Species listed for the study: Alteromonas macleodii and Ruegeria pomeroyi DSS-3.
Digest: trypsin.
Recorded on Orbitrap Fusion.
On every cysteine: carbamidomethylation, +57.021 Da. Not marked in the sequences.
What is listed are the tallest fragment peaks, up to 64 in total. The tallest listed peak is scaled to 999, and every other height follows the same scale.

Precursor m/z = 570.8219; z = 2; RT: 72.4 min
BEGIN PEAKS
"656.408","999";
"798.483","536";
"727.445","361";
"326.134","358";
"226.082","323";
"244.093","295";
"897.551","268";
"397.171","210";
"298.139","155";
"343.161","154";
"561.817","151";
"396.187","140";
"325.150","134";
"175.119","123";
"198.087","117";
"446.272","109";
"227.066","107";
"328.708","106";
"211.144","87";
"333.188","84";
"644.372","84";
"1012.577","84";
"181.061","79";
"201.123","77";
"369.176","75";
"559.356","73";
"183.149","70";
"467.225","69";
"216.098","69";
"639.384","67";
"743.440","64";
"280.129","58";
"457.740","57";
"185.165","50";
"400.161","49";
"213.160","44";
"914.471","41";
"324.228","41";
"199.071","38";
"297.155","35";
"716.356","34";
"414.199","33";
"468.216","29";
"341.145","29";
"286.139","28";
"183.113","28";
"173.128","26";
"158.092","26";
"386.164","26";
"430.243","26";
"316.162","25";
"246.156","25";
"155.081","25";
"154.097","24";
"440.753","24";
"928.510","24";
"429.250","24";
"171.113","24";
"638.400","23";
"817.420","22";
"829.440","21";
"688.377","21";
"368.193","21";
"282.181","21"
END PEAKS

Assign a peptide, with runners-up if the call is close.
1. QDVAAPLLSAR | confident, 99%

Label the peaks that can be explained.
158.092 (y1-NH3) | 171.113 (VA internal) | 173.128 (LS-CO internal) | 175.119 (y1) | 183.113 (LS-H2O internal) | 183.149 (PL-CO internal) | 201.123 (LS internal) | 211.144 (PL internal) | 216.098 (a2) | 226.082 (b2-H2O) | 227.066 (b2-NH3) | 244.093 (b2) | 246.156 (y2) | 282.181 (APL internal) | 286.139 (DVA internal) | 316.162 (y3-NH3) | 324.228 (PLL internal) | 325.150 (b3-H2O) | 326.134 (b3-NH3) | 328.708 (y6++) | 333.188 (y3) | 343.161 (b3) | 396.187 (b4-H2O) | 397.171 (b4-NH3) | 414.199 (b4) | 429.250 (y4-NH3) | 446.272 (y4) | 467.225 (b5-H2O) | 559.356 (y5) | 561.817 (prec-H2O++) | 638.400 (y6-H2O) | 639.384 (y6-NH3) | 656.408 (y6) | 727.445 (y7) | 798.483 (y8) | 897.551 (y9) | 1012.577 (y10)

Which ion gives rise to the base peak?
m/z 656.408 represents y6, namely the last 6 residues (PLLSAR), charge 1+.